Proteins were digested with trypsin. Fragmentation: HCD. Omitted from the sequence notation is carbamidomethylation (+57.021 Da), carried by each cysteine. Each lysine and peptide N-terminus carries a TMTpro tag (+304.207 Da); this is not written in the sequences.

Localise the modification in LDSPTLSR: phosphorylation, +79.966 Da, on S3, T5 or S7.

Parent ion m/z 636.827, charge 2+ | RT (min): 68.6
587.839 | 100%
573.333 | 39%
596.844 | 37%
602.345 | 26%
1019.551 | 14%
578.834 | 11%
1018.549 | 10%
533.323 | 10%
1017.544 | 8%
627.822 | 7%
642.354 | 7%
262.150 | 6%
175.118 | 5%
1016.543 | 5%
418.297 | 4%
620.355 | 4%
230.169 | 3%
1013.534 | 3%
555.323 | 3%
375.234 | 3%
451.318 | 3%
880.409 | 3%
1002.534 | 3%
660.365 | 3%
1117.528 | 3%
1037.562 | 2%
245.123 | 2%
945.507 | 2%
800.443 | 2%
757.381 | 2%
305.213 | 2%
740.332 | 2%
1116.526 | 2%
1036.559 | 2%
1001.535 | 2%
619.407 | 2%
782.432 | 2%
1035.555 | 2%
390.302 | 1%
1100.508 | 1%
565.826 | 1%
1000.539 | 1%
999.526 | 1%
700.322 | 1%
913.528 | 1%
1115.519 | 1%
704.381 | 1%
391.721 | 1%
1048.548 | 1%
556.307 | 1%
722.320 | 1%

S3 carries the modification: LDS[+79.9663]PTLSR. Take y(5) at 573.333 and b(3) at 700.322: this evidence fits S3 and not T5. The fragment evidence, y(2) at 262.150, y(3) at 375.234 and y(5) at 573.333, agrees with S3 but not with S7.

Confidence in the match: firm
Labelled peaks:
ion	m/z
y(1)	175.118
y(2)-NH3	245.123
y(2)	262.150
cleaved tag	305.213
y(3)	375.234
a(1)	390.302
b(1)	418.297
b(2)	533.323
y(5)-H2O	555.323
y(5)-NH3	556.307
y(5)	573.333
p-H3PO4++	587.839
b(3)-H3PO4	602.345
p-H2O++	627.822
y(6)-H3PO4	642.354
b(3)	700.322
y(6)-H2O	722.320
y(6)	740.332
y(7)-H3PO4	757.381
b(5)-H3PO4	800.443
b(5)-H2O	880.409
b(6)-H3PO4	913.528